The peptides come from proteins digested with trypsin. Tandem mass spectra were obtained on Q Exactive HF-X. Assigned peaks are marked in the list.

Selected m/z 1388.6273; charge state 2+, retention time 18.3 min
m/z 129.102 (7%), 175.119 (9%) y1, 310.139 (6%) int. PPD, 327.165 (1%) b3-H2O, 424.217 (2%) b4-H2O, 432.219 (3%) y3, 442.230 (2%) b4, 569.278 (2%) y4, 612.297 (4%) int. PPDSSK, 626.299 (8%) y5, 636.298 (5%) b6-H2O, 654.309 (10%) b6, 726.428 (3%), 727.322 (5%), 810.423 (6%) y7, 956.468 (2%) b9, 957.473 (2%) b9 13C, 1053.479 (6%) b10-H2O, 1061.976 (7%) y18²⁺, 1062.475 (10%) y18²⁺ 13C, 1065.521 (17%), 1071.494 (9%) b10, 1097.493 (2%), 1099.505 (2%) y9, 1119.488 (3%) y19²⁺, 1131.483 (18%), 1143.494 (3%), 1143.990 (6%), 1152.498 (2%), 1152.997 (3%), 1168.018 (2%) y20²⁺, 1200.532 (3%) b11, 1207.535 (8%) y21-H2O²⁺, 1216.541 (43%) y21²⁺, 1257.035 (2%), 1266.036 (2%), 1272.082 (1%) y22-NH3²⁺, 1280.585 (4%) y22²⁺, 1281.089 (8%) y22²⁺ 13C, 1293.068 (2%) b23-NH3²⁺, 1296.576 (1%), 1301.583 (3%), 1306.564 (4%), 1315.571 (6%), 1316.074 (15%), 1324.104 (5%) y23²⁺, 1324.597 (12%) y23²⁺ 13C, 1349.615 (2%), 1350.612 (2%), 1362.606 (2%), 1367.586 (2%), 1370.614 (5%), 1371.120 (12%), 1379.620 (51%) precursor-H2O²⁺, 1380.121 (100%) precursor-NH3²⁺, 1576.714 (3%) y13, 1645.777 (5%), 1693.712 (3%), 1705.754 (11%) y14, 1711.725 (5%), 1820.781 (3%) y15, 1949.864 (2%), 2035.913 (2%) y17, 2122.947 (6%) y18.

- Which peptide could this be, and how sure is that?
  ESKPPDSSKDECM[Oxidation]VKWCAIGHQER
Est. probability: 98%